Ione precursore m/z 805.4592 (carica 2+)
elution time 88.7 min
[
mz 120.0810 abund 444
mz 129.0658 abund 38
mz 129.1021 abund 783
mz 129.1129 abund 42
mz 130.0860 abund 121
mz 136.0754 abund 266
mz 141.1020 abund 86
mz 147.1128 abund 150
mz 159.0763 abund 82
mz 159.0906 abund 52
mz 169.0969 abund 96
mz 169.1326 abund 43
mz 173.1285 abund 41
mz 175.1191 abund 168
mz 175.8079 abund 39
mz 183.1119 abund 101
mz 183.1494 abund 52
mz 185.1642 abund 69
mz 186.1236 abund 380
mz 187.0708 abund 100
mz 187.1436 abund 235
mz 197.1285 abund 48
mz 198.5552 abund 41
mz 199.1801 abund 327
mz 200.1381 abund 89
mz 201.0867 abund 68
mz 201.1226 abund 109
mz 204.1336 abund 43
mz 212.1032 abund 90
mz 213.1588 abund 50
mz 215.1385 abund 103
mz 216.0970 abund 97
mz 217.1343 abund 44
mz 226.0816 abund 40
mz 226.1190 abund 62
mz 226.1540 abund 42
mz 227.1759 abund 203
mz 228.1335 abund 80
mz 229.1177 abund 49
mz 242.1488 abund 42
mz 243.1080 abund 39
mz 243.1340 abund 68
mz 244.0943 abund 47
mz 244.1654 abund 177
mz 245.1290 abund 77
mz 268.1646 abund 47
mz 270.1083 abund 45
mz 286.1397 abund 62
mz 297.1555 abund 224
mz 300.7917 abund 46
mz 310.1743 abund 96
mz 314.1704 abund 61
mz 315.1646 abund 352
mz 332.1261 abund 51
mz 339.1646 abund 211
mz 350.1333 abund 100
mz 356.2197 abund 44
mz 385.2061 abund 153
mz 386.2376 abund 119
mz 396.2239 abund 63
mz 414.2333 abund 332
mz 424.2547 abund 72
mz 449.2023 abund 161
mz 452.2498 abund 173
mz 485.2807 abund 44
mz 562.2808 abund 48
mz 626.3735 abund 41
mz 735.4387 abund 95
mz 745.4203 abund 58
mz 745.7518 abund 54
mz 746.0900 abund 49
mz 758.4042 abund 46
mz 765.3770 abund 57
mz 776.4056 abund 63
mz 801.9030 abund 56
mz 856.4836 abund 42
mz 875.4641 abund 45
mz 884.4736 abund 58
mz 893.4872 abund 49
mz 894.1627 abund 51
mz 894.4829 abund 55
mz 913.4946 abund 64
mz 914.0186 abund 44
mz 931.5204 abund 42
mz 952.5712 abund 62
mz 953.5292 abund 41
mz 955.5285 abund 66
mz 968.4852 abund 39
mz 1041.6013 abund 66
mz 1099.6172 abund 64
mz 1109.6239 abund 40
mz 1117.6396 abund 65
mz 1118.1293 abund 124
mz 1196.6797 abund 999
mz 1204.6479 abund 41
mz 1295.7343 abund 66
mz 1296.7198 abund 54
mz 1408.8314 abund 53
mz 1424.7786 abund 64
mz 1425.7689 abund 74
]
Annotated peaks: 175.1191 (y1+), 952.5712 (y8+), 1099.6172 (y9+), 1196.6797 (y10+), 1295.7343 (y11+), 1424.7786 (y12+), 186.1236 (b2+), 315.1646 (b3+), 414.2333 (b4+), 169.0969 (b2-NH3+), 297.1555 (b3-H2O+), 396.2239 (b4-H2O+), 386.2376 (a4+), 120.0810 (immonium F), 129.1129 (immonium R)
Assignment: GKEVPFFSVLLFAR, fairly confident, 90%
Theoretical neutral mass: 1608.9028 Da | Mass error: +0.7 ppm | Share of listed intensity explained: 32% | Cleavages seen: 6 of 13 | Protein match: Ubiquitin thioesterase otulin (OTULIN, Q96BN8) | Residues: 250-263 | Stretches of unproven order: G1-K2, F7-A13

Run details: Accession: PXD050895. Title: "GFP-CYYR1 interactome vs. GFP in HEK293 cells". Biological source: Homo sapiens. Sample conditions: strain: HEK293; material: cell lysate; extract: GFP-Trap affinity pull-down. Digestion protease: trypsin. The peptide ions were fragmented by HCD; the mass spectrometer was Q Exactive HF-X.